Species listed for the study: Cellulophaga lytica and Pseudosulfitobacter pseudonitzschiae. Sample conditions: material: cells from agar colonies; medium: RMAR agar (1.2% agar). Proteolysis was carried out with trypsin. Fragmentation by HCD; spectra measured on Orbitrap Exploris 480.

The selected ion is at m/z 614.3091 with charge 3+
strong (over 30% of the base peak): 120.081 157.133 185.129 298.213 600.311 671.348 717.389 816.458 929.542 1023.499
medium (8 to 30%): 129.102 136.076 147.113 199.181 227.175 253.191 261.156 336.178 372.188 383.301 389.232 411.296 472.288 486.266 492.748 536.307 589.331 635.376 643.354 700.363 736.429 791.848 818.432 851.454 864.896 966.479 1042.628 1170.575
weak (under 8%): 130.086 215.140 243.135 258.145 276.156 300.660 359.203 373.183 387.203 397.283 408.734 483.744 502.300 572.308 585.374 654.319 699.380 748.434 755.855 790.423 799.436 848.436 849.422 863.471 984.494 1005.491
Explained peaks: 147.113 = y1; 276.156 = y2; 536.307 = y4; 635.376 = y5; 736.429 = y6; 851.454 = y7; 966.479 = y8; 483.744 = y8^2; 1023.499 = y9; 1170.575 = y10; 373.183 = b3; 486.266 = b4; 600.311 = b5; 300.660 = b5^2; 671.348 = b6; 336.178 = b6^2; 129.102 = y1-18; 130.086 = y1-17; 258.145 = y2-18; 1005.491 = y9-18; 654.319 = b6-17; 643.354 = a6; 215.140 = int(LE-28); 243.135 = int(LE); 120.081 = imm(F)
Candidates:
1. RESLNAFGDDTVFLEK - 0.99
Modified residues: none | Calculated monoisotopic mass: 1839.9003 Da | Cleavages seen: 12 of 15 | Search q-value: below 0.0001 | Taxon: Cellulophaga lytica